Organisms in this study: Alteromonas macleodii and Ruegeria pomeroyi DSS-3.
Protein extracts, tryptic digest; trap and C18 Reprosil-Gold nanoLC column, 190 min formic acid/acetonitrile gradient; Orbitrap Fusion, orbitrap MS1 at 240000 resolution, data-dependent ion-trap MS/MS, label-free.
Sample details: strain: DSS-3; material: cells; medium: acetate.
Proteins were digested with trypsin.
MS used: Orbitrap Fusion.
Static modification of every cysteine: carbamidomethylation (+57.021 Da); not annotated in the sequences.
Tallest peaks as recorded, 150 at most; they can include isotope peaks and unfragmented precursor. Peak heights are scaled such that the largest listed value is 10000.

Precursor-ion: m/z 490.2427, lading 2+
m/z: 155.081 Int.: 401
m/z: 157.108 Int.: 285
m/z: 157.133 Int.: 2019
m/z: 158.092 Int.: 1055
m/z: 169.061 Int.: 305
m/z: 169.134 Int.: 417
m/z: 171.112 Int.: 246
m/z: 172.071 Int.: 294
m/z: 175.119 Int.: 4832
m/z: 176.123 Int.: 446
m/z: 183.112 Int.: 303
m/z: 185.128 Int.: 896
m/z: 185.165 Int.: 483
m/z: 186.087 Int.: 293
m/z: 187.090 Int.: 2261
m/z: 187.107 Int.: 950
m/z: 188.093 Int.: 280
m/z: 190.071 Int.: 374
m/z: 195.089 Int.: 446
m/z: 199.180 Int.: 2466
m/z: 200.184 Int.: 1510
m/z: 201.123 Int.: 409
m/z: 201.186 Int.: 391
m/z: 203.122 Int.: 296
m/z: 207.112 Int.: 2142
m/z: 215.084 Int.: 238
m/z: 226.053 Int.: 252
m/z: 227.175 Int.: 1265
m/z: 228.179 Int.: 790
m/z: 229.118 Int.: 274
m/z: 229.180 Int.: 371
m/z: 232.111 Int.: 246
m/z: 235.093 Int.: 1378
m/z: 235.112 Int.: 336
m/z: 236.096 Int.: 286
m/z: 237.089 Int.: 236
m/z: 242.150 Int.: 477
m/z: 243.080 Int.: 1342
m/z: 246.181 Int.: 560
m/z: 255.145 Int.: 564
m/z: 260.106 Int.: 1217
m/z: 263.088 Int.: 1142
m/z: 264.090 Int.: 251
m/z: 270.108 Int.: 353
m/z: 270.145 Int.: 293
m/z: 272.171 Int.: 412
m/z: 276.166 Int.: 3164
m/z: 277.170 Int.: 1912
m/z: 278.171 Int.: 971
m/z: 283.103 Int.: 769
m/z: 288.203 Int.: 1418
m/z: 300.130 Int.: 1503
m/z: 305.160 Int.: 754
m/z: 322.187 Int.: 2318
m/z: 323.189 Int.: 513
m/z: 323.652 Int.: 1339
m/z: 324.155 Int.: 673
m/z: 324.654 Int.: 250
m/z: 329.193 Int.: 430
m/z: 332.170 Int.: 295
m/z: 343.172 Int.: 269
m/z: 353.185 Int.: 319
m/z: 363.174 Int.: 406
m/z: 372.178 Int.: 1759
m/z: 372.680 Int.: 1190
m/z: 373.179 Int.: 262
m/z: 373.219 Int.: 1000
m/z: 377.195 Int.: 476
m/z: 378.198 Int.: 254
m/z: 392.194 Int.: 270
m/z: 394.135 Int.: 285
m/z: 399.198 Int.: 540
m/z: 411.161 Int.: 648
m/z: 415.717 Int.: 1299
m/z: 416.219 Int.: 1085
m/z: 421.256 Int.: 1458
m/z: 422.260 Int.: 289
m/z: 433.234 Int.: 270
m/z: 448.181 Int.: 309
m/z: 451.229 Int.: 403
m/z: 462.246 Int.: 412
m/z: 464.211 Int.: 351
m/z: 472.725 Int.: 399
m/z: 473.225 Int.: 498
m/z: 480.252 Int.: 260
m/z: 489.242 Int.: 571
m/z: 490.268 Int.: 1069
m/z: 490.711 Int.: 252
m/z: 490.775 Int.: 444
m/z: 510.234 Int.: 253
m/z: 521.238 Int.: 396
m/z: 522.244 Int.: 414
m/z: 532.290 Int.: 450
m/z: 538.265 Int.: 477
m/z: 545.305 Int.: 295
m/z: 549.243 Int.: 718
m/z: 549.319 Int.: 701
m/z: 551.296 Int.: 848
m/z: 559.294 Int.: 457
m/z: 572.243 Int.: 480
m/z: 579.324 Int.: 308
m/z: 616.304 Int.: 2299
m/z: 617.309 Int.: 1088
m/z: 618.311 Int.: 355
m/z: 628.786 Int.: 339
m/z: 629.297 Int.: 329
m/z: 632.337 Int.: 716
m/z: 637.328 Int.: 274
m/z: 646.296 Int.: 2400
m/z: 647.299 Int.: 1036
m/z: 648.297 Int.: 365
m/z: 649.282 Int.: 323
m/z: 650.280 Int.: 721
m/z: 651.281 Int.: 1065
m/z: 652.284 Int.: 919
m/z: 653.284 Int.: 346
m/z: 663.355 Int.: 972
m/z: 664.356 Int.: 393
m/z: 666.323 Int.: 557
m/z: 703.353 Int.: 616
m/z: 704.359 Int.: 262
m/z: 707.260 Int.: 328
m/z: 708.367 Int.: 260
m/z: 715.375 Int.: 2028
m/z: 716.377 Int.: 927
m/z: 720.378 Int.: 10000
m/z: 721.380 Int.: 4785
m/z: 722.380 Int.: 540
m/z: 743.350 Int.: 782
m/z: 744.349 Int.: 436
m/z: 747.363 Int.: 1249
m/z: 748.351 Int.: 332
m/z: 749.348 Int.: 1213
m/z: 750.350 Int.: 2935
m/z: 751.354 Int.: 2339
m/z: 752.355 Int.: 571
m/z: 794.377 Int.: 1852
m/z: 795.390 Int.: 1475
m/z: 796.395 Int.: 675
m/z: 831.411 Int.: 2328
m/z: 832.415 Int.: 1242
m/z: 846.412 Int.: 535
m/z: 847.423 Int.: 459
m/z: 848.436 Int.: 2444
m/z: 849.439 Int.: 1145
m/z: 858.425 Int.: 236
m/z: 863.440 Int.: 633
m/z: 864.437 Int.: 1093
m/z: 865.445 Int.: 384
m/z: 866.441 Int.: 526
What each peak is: 157.108 (y1-H2O) | 158.092 (y1-NH3) | 175.119 (y1) | 176.123 (y1 iso1) | 232.111 (a2) | 243.080 (b2-NH3) | 260.106 (b2) | 300.130 (int. QGN) | 305.160 (y2-NH3) | 322.187 (y2) | 323.189 (y2 iso1) | 399.198 (int. GNQV) | 421.256 (y3) | 422.260 (y3 iso1) | 489.242 (int. NQVF) | 532.290 (y4-NH3) | 549.319 (y4) | 663.355 (y5) | 664.356 (y5 iso1) | 703.353 (y6-NH3) | 704.359 (y6-NH3 iso1) | 720.378 (y6) | 721.380 (y6 iso1) | 722.380 (y6 iso2) | 831.411 (y7-NH3) | 832.415 (y7-NH3 iso1) | 848.436 (y7) | 849.439 (y7 iso1)
Suggested sequence: MQGNQVFR
Posterior probability: 99%
Modifications: none; Molecular formula: C41H66N14O12S; Calculated mass: 978.4705 Da; Precursor error: +0.3 ppm; Matched intensity: 32%; Backbone bonds with an ion: 7 of 7; Protein match: Beta-ketoacyl-[acyl-carrier-protein] synthase III (fabH, Q5LQJ5); Protein positions: 213-220; Taxon: Ruegeria pomeroyi; Precursor neutral mass: 978.471 Da; Order not shown by the fragments: none
Probable second peptide in the scan: YAPPGDMAR (2+), giving 377.195 (y3) | 549.243 (y5) | 646.296 (y6) | 743.350 (y7)